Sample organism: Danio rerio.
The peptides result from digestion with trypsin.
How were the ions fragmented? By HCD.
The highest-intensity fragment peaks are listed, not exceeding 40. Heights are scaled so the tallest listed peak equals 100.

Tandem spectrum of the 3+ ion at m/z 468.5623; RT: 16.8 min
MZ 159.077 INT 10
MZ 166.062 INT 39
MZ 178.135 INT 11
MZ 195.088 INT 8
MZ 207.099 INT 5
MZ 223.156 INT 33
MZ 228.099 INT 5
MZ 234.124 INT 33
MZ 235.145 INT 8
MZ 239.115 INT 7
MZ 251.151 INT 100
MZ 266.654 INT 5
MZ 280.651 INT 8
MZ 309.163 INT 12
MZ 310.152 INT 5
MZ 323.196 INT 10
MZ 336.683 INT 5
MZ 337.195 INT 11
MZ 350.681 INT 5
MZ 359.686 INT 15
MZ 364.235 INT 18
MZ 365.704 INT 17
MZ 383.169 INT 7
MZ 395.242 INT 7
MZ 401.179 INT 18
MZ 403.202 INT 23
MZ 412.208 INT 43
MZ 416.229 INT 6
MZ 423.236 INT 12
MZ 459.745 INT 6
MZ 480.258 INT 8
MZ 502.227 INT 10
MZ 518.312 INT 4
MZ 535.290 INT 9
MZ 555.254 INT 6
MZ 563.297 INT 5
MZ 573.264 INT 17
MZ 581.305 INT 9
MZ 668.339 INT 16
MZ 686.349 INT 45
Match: VYSSHTGHPGSFK
Probability correct: 60%
Other contenders: none
Precursor neutral mass: 1402.665 Da
Explained peaks:
MZ 159.077 INT 10 ?
MZ 166.062 INT 39 ?
MZ 178.135 INT 11 ?
MZ 195.088 INT 8 ?
MZ 207.099 INT 5 ?
MZ 223.156 INT 33 ?
MZ 228.099 INT 5 ?
MZ 234.124 INT 33 ?
MZ 235.145 INT 8 a2+
MZ 239.115 INT 7 ?
MZ 251.151 INT 100 ?
MZ 266.654 INT 5 ?
MZ 280.651 INT 8 ?
MZ 309.163 INT 12 ?
MZ 310.152 INT 5 ?
MZ 323.196 INT 10 ?
MZ 336.683 INT 5 y6++
MZ 337.195 INT 11 ?
MZ 350.681 INT 5 ?
MZ 359.686 INT 15 ?
MZ 364.235 INT 18 ?
MZ 365.704 INT 17 ?
MZ 383.169 INT 7 ?
MZ 395.242 INT 7 ?
MZ 401.179 INT 18 ?
MZ 403.202 INT 23 ?
MZ 412.208 INT 43 ?
MZ 416.229 INT 6 ?
MZ 423.236 INT 12 ?
MZ 459.745 INT 6 ?
MZ 480.258 INT 8 ?
MZ 502.227 INT 10 ?
MZ 518.312 INT 4 ?
MZ 535.290 INT 9 y5+
MZ 555.254 INT 6 ?
MZ 563.297 INT 5 ?
MZ 573.264 INT 17 ?
MZ 581.305 INT 9 ?
MZ 668.339 INT 16 ?
MZ 686.349 INT 45 ?